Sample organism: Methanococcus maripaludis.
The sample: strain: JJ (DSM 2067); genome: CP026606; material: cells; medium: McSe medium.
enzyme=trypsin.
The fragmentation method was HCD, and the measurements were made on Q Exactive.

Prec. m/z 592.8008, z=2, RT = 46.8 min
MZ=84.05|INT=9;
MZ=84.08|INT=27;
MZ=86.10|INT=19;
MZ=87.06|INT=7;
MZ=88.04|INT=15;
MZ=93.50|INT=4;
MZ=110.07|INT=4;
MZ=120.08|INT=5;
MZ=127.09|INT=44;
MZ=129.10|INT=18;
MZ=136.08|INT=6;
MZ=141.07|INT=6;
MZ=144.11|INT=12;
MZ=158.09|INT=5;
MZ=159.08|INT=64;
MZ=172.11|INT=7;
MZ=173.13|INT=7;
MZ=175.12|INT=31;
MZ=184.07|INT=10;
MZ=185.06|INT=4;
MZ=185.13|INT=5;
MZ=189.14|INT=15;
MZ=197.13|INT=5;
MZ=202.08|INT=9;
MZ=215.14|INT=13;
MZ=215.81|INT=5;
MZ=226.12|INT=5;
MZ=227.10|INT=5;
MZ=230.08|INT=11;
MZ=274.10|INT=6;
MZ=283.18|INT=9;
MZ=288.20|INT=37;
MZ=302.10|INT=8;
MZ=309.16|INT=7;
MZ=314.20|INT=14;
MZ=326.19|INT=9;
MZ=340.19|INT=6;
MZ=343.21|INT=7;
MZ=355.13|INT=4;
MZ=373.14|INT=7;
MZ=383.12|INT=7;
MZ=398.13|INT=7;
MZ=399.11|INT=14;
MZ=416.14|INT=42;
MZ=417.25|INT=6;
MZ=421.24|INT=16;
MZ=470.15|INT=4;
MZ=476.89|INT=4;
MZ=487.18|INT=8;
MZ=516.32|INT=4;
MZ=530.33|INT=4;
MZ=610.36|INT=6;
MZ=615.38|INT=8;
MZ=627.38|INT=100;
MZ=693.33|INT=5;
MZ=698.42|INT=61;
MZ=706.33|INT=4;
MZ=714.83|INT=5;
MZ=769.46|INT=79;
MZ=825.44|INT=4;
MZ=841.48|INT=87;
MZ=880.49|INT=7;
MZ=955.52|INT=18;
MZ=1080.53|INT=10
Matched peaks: y5 (627.38), y7 (769.46), y6 (698.42), b3 (416.14), y2 (288.20), y1 (175.12), imm L/I (86.10), y8 (955.52), imm D (88.04), b3-17 (399.11), y5^2+ (314.20), b2 (230.08), a2 (202.08), imm E-18 (84.05), b4 (487.18), internal-DE(+57.02) (302.10), b3-18 (398.13), internal-DE(+57.02)A (373.14), a1 (87.06), y3 (417.25), y5-17 (610.36), internal-DE(+57.02)-28 (274.10), internal-PLE (340.19), y1-17 (158.09), y4 (530.33), internal-DE(+57.02)A-18 (355.13), b4-17 (470.15)
Possible peptides: {"NDE(+57.02)AAPLELR": "90%"}
Modified residues: carbamidomethylation on E3 | Molecular formula: C49H81N15O19 | Monoisotopic mass: 1183.5833 Da | Bond coverage: 8 of 9 | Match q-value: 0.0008 | Order not fixed by the main ion series: N1-D2